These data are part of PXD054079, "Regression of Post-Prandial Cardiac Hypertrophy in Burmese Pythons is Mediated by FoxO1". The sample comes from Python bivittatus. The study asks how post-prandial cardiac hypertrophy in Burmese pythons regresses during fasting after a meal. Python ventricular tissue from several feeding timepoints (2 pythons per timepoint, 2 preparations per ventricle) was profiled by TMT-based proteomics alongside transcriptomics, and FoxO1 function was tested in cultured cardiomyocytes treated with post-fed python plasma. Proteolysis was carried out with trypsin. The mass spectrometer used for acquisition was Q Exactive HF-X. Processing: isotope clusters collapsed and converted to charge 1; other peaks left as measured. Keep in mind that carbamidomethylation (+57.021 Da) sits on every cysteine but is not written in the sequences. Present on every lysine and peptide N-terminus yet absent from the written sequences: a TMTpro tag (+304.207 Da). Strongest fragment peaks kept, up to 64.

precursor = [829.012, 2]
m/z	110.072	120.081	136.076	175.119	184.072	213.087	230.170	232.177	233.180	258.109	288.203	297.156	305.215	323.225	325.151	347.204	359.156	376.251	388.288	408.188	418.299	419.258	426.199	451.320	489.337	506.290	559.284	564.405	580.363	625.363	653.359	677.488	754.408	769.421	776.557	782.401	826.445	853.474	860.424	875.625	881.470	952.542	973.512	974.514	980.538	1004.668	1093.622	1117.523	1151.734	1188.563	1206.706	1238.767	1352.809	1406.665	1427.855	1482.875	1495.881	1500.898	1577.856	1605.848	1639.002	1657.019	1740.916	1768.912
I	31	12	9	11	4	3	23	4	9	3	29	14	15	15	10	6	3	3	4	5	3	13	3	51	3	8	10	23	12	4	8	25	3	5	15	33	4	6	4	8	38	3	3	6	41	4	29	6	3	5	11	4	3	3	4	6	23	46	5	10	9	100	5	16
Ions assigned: y1 +K = 451.320 | y2 +L = 564.405 | y3 +L = 677.488 | y4 +V = 776.557 | y5 +V = 875.625 | y6 +E = 1004.668 | y7 +F = 1151.734 | y8 +S = 1238.767 | b1 +N = 419.258 | b2 +S = 506.290 | b3 +F = 653.359 | b4 +E = 782.401 | b5 +V = 881.470 | b6 +V = 980.538 | b7 +L = 1093.622 | b8 +L = 1206.706 | a3 = 625.363 | a4 = 754.408 | a5 = 853.474 | a6 = 952.542 | parent = 1657.019 | imm. F = 120.081 | intact tag = 305.215
Proposed peptide: NSFEVVLLK
Posterior probability: 99%
Modifications: only the fixed ones; Molecular formula: C65[13C]14H131N13[15N]4O20; Calculated mass: 1656.0107 Da; Bond coverage: 8 of 8; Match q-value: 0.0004; Measured neutral mass: 1656.009 Da; Stretches of unproven order: none